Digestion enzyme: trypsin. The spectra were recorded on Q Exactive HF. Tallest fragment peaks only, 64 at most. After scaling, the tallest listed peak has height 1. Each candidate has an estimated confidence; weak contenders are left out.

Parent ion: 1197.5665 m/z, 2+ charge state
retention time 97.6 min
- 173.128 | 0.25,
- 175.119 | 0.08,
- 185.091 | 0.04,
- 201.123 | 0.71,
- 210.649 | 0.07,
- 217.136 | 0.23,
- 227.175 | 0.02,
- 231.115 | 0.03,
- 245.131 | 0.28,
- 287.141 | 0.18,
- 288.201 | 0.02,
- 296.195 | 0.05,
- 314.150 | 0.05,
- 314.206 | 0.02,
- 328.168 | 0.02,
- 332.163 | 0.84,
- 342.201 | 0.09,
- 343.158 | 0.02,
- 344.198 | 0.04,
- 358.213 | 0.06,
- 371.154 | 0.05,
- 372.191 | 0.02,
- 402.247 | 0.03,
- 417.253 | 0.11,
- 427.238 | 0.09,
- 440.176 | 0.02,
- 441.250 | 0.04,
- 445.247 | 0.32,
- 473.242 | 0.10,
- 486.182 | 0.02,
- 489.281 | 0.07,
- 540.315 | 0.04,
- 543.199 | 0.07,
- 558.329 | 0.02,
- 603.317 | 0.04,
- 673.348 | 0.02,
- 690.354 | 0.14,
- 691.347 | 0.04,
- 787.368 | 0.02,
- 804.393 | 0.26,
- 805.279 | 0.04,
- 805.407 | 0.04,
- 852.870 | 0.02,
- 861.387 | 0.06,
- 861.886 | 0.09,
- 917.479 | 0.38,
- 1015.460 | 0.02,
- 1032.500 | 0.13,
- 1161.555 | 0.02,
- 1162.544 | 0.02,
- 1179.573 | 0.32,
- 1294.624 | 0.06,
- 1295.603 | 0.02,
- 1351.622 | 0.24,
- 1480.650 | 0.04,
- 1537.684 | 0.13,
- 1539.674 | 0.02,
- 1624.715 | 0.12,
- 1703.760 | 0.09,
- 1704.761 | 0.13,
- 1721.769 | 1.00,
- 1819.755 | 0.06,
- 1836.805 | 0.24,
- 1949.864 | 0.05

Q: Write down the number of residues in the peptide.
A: The peptide has 22 residues.

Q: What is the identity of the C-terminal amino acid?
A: Arginine, i.e. R.

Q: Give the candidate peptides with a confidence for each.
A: TVMLIDPSGEGDFDINSNSNIR
Confidence: 99%

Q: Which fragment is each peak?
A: [(175.119, "y1"), (288.201, "y2"), (402.247, "y3"), (489.281, "y4"), (603.317, "y5"), (690.354, "y6"), (804.393, "y7"), (917.479, "y8"), (1032.500, "y9"), (1179.573, "y10"), (1351.622, "y12"), (1480.650, "y13"), (1537.684, "y14"), (1624.715, "y15"), (1721.769, "y16"), (861.387, "y16²⁺"), (1836.805, "y17"), (1949.864, "y18"), (201.123, "b2"), (332.163, "b3"), (445.247, "b4"), (558.329, "b5"), (673.348, "b6"), (1704.761, "b16"), (787.368, "y7-NH3"), (1161.555, "y10-H2O"), (1162.544, "y10-NH3"), (1703.760, "y16-H2O"), (852.870, "y16-NH3²⁺"), (1819.755, "y17-NH3"), (314.150, "b3-H2O"), (427.238, "b4-H2O"), (540.315, "b5-H2O"), (173.128, "a2"), (417.253, "a4"), (185.091, "int. PS"), (217.136, "int. ML-CO"), (227.175, "int. LI"), (231.115, "int. VM"), (245.131, "int. ML"), (342.201, "int. LID"), (343.158, "int. DIN"), (344.198, "int. VML"), (358.213, "int. MLI"), (371.154, "int. PSGE"), (473.242, "int. MLID"), (861.886, "y16²⁺ isotope")]

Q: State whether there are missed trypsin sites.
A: Missed cleavages: none.

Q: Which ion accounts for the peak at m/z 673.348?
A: The ion b6 accounts for m/z 673.348: the first 6 residues (TVMLID), charge 1+.

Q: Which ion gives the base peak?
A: m/z 1721.769 is identified as y16, representing the last 16 residues (PSGEGDFDINSNSNIR), charge 1+.